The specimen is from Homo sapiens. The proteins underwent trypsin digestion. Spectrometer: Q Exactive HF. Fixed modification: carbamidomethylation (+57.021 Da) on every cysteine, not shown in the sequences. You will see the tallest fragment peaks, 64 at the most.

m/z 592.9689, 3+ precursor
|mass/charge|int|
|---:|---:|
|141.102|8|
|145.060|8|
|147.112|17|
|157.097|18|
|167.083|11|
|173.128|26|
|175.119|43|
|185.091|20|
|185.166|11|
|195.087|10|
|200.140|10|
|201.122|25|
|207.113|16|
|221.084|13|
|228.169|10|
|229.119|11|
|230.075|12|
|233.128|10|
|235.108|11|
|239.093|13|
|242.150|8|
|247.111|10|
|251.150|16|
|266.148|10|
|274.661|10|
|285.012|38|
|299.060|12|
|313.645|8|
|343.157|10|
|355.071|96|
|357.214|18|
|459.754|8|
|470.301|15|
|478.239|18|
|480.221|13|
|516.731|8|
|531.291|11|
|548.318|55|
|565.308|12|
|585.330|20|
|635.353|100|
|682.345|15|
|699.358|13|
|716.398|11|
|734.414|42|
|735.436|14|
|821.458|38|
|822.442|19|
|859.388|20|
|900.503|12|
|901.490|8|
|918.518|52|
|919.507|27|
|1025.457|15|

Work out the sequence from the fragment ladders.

The neutral mass of the precursor (m/z 592.9689, 3+) is 1775.885 Da.

Stepping through the y ions from the C-terminus, beginning from water plus a proton (19.018):
y1 175.119: +156.101 = R
y ion 548.318: +373.199 = an unresolved gap
y ion 635.353: +87.035 = S
y ion 734.414: +99.061 = V
y ion 821.458: +87.044 = S
y ion 918.518: +97.060 = P
Difference between MH+ and the last y ion: 858.37 = an unresolved gap

The b series is read from the N-terminus and starts from a proton (1.007):
b2 228.169: +227.162 = a gap that may be K + V (this step gives no order)
b3 357.214: +129.045 = E
b4 470.301: +113.087 = L/I
b5 585.330: +115.029 = D
b6 699.358: +114.028 = N
b7 859.388: +160.030 = C(+57.02)

The steps fix [gap 227.162]ELDNCPSVS[gap 373.199]R, where a mass stands for residues that they leave open. Read L as L or I.

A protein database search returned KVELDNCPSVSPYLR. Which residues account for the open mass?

KV accounts for the 227.162 gap (calc. 227.163).
PYL accounts for the 373.199 gap (calc. 373.200).
Its calculated mass is 1775.888 Da, and the precursor gives 1775.885.

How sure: very high, 99%
Matched peaks:
- y5, 635.353
- y4, 548.318
- y8, 918.518
- y1, 175.119
- y6, 734.414
- y7, 821.458
- internal-VE-CO, 201.122
- b5, 585.330
- b7, 859.388
- internal-PS, 185.091
- internal-PS-CO, 157.097
- b3, 357.214
- b9-H2O, 1025.457
- b6-NH3, 682.345
- b4, 470.301
- b6, 699.358
- y8-H2O, 900.503
- internal-DN, 230.075
- internal-VE, 229.119
- y6-H2O, 716.398
- y4-NH3, 531.291
- internal-PS-H2O, 167.083
- b2, 228.169
- y4-NH3²⁺, 266.148
- y4²⁺, 274.661
- y8-NH3, 901.490
- y8²⁺, 459.754